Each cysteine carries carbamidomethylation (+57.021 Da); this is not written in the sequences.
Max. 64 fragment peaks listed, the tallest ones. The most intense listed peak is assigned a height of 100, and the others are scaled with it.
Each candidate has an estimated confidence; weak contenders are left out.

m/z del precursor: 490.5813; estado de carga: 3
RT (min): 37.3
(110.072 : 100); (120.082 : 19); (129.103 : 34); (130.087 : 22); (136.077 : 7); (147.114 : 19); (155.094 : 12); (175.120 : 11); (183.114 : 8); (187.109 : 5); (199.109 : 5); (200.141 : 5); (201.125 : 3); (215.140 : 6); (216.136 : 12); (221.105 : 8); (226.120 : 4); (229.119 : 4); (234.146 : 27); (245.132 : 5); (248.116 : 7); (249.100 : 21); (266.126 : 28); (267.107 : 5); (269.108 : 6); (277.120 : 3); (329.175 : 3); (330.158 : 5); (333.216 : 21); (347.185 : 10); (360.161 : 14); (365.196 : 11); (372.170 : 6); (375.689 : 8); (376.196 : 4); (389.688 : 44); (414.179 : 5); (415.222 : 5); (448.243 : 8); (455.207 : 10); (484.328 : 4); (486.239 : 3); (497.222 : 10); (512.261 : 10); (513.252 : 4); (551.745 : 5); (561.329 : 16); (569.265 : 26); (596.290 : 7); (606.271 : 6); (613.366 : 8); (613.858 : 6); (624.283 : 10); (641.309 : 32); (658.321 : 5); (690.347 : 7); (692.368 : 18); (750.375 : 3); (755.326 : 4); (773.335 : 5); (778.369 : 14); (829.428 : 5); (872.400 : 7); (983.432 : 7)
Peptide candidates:
1. HQVFEHMLDVSK, probability 0.99
Formula: C65H100N18O19S | Theoretical neutral mass: 1468.7133 Da | Error: +6.0 ppm | Matched intensity: 78% | Bonds covered: 10 of 11 | Protein's organism: Homo sapiens | Observed mass: 1468.722 Da | Order taken from the database: H1-Q2
Identified fragments: 147.114 (y1), 234.146 (y2), 333.216 (y3), 448.243 (y4), 561.329 (y5), 692.368 (y6), 829.428 (y7), 415.222 (y7²⁺), 266.126 (b2), 365.196 (b3), 512.261 (b4), 641.309 (b5), 778.369 (b6), 389.688 (b6²⁺), 455.207 (b7²⁺), 569.265 (b9²⁺), 129.103 (y1-H2O), 130.087 (y1-NH3), 216.136 (y2-H2O), 658.321 (y11-NH3²⁺), 248.116 (b2-H2O), 249.100 (b2-NH3), 347.185 (b3-H2O), 624.283 (b5-NH3), 750.375 (a6), 187.109 (internal VS), 201.125 (internal LD-CO), 229.119 (internal LD), 245.132 (internal ML), 269.108 (internal HM), 277.120 (internal FE), 360.161 (internal MLD), 414.179 (internal FEH), 497.222 (internal HMLD), 513.252 (internal VFEH), 110.072 (immonium H), 120.082 (immonium F)

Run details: The sample is from Homo sapiens. Tandem mass spectra were obtained by HCD.